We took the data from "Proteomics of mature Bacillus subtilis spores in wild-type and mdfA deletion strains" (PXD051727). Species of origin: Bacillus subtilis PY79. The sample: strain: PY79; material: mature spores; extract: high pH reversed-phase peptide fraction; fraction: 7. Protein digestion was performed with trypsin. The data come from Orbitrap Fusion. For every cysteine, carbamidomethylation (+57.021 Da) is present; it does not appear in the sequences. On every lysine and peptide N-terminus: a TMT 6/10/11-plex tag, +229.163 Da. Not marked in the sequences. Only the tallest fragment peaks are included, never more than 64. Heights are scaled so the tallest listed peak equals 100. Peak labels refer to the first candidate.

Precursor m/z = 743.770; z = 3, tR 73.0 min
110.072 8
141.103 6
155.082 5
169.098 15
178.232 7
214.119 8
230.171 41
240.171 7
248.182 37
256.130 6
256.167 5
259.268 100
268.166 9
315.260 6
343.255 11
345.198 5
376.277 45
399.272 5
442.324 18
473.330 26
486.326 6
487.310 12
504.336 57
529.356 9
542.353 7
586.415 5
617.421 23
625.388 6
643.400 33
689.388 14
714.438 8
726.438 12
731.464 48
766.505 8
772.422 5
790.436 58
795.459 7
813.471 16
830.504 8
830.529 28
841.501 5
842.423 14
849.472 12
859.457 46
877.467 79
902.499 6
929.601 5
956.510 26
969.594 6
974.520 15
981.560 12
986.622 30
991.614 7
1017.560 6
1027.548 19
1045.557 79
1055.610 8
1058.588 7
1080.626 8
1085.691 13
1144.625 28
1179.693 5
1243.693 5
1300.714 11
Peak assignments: 141.103 [int PA-CO] | 169.098 [int PA] | 214.119 [int VN] | 230.171 [tag ion] | 256.130 [int SPA] | 256.167 [int VVG] | 268.166 [int PAV] | 315.260 [a1] | 343.255 [b1] | 376.277 [y1] | 442.324 [b2] | 486.326 [y2-H2O] | 487.310 [y2-NH3] | 504.336 [y2] | 529.356 [b3] | 617.421 [y3] | 625.388 [b4-H2O] | 643.400 [b4] | 714.438 [y4-NH3] | 726.438 [b5-CH4SO] | 731.464 [y4] | 772.422 [b5-H2O] | 790.436 [b5] | 813.471 [b6-CH4SO] | 830.529 [y5] | 849.472 [a6] | 859.457 [b6-H2O] | 877.467 [b6] | 929.601 [y6] | 956.510 [b7-H2O] | 969.594 [y7-NH3] | 974.520 [b7] | 981.560 [b8-CH4SO] | 986.622 [y7] | 1017.560 [a8] | 1027.548 [b8-H2O] | 1045.557 [b8] | 1080.626 [b9-CH4SO] | 1085.691 [y8] | 1144.625 [b9] | 1179.693 [b10-CH4SO] | 1243.693 [b10] | 1300.714 [b11]
Candidate sequences:
- IVSNM[+15.9949]SPAVVGVVNIQK | confident
Modifications: oxidation on M5
Explained intensity: 75%
Bond coverage: 16 of 16
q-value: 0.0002
Neutral mass: 2228.288 Da